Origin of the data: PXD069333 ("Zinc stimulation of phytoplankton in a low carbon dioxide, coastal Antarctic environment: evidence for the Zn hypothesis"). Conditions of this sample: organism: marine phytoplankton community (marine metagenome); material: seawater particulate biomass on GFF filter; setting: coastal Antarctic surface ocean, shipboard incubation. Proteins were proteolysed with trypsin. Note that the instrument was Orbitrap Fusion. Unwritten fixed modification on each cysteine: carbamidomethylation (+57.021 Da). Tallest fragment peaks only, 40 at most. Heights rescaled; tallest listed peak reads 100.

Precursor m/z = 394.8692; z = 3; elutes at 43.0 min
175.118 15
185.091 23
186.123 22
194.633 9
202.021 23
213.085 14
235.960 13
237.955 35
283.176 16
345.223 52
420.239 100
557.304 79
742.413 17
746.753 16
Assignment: MPDPGKPDGIR [near certain, 99%]
Formula: C50H83N15O16S; Theoretical neutral mass: 1181.5863 Da; Precursor error: -0.4 ppm; Explained intensity: 78%; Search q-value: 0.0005; Order taken from the database: M1-D3, G5-K6, P7-D8, G9-I10
Peaks accounted for:
- y1, 175.118
- int(PD-CO), 185.091
- int(GK), 186.123
- int(PD), 213.085
- int(PGK), 283.176
- y3, 345.223
- y8^2, 420.239
- y5, 557.304
- y7, 742.413